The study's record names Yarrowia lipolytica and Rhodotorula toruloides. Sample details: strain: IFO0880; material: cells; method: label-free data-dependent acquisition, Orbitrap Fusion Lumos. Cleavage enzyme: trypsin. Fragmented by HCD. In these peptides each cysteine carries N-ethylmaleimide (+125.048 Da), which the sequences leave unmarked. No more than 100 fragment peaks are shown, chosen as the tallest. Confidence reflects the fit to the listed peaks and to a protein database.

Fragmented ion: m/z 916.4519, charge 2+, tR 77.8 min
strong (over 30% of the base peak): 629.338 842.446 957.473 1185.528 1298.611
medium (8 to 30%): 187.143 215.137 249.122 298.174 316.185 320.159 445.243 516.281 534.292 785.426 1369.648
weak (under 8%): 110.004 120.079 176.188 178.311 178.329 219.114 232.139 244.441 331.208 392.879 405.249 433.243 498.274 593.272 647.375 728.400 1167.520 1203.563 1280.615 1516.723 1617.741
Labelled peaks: 232.139 = y2; 331.208 = y3; 445.243 = y4; 629.338 = y6; 728.400 = y7; 785.426 = y8; 842.446 = y9; 957.473 = y10; 1185.528 = y11; 593.272 = y11^2; 1298.611 = y12; 1369.648 = y13; 1516.723 = y14; 1617.741 = y15; 215.137 = b2; 316.185 = b3; 534.292 = b5; 647.375 = b6; 1203.563 = b11; 1167.520 = y11-H2O; 1280.615 = y12-H2O; 298.174 = b3-H2O; 516.281 = b5-H2O; 187.143 = a2; 219.114 = int(FA); 249.122 = int(TF); 320.159 = int(TFA); 433.243 = int(LTFA); 120.079 = imm F
ID: TLTFAICDGGVPSNVGR (confidence 99%)
Mods: only the fixed ones; Elemental formula: C79H126N22O26S; Precursor error: -2.3 ppm